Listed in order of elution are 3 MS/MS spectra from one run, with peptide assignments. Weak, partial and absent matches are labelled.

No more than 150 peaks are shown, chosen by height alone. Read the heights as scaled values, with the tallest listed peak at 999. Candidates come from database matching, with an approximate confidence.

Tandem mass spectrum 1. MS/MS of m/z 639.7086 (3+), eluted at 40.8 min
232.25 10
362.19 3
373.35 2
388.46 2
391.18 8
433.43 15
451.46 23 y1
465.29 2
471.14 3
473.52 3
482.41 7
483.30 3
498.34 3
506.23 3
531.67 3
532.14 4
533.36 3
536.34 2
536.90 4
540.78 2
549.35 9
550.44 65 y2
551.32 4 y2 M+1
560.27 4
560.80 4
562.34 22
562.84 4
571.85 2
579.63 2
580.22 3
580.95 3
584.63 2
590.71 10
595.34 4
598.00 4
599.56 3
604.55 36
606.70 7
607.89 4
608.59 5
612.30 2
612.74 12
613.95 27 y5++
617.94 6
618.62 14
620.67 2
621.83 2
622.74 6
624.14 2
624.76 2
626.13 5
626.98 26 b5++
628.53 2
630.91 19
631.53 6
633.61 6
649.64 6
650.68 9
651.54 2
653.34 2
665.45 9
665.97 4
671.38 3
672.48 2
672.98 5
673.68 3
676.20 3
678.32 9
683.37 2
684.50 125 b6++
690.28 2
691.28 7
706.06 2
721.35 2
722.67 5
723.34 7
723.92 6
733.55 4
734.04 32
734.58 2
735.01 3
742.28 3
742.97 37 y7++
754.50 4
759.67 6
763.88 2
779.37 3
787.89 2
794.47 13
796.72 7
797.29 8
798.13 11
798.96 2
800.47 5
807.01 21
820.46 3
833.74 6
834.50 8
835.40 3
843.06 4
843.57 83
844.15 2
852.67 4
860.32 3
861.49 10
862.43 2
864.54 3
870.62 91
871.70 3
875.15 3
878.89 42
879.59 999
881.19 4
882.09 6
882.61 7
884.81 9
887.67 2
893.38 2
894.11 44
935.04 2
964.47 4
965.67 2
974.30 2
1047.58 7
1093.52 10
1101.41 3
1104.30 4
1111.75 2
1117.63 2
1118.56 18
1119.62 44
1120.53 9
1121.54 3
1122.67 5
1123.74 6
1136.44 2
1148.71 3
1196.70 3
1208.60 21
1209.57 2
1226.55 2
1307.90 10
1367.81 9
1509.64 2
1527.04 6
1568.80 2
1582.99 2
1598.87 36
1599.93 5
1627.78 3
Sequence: [+304.2071]-QEEK[+304.2071]EDVK[+304.2071], very high
Mods: a TMTpro tag on the N-terminus, a TMTpro tag on K4 and a TMTpro tag on K8 | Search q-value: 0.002 | Stretches of unproven order: K4-E5

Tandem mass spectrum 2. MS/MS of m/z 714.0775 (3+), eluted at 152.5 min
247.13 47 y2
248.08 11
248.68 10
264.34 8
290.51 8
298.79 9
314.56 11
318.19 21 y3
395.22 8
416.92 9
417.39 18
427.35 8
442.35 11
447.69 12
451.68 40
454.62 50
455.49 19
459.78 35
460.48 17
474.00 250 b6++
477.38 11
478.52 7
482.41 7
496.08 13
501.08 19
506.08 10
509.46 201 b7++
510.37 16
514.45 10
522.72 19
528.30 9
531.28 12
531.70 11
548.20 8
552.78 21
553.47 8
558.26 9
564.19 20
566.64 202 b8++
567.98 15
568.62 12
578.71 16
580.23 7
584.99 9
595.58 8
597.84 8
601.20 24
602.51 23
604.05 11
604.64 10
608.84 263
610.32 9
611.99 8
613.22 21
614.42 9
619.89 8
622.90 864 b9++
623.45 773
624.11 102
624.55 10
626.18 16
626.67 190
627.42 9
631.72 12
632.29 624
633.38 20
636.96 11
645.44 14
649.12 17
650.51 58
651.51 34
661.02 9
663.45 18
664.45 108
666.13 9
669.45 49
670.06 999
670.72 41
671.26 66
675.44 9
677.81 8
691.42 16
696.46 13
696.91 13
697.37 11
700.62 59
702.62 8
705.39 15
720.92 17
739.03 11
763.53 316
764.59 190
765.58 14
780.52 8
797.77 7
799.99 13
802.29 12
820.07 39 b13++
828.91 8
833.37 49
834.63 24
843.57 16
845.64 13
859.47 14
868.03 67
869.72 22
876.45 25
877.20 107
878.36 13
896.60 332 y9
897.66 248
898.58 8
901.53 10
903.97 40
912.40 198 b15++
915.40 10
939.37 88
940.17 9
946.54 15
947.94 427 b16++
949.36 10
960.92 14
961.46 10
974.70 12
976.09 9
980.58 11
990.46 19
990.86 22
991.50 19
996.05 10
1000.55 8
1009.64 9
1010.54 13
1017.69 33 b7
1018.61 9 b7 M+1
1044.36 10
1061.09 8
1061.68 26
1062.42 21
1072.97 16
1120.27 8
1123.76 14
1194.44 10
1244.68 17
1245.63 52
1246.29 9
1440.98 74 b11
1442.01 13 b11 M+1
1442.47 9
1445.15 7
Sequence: [+304.2071]-SVINDIANLPVPTIAAID, high
Mods: a TMTpro tag on the N-terminus | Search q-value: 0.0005 | Stretches of unproven order: S1-I6, P10-V11, P12-T13, I14-A15, I17-D18

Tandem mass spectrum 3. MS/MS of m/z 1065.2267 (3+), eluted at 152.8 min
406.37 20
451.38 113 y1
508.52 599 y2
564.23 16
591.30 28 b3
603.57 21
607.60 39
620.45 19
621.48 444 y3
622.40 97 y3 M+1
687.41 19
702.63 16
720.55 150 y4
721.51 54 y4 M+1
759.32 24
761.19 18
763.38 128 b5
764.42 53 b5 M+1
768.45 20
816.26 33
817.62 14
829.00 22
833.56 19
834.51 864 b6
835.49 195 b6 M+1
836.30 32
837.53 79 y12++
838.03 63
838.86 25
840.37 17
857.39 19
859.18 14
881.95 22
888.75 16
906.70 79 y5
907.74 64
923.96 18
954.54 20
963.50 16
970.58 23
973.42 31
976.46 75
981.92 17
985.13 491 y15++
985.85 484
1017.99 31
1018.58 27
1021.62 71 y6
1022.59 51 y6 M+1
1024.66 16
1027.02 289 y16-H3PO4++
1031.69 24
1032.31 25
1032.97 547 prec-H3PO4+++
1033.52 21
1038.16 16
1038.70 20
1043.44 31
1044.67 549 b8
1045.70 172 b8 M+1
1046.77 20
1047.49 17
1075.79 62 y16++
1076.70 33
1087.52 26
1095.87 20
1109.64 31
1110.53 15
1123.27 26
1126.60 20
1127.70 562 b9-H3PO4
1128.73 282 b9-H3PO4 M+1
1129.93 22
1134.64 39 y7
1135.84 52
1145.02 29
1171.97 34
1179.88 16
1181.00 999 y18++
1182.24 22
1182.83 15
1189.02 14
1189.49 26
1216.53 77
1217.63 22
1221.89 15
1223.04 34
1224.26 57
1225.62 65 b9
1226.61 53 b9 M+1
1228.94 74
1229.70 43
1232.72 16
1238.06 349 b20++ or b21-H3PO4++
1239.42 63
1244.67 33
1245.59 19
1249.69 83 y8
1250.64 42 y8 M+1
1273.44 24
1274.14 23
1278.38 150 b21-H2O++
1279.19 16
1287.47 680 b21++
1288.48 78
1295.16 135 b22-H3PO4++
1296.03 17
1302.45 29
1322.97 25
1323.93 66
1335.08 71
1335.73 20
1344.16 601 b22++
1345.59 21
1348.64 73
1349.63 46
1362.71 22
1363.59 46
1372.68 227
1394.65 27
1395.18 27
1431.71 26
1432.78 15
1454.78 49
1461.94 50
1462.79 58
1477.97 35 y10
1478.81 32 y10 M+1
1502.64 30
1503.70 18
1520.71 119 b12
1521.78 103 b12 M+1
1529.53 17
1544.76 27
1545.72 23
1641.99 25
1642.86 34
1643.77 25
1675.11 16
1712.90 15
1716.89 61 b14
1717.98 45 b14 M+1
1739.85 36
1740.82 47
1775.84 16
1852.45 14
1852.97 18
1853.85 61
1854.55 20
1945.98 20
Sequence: [+304.2071]-TGQGDAPLT[+79.9663]PPTPVDLDLDWVLGK[+304.2071], moderate; [+304.2071]-TGQGDAPLTPPT[+79.9663]PVDLDLDWVLGK[+304.2071], very low
Same sequence; the site is what is uncertain.

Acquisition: Origin (species): Mus musculus. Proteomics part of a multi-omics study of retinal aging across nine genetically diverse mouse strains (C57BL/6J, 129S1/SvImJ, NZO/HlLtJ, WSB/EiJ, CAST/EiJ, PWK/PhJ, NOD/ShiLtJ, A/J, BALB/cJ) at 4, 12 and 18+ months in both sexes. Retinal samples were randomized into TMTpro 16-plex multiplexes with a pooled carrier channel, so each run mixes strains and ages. Half retinas extracted in methanol:acetonitrile:water, protein pellets resolubilized, reduced, alkylated, trypsin digested, C18 cleaned, TMTpro 16-plex labelled with pooled carrier; nanoLC 180 min on Orbitrap Eclipse with FAIMS, SPS MS3 real-time search, positive mode. Sample details: material: retina; mixed conditions: nine mouse strains at 4, 12 and 18 months, both sexes, plus pooled carrier channel. Cleavage enzyme: trypsin. The measurements used Orbitrap Eclipse as the mass spectrometer and CID for fragmentation. The fragment scans are low resolution (about ±0.5 m/z).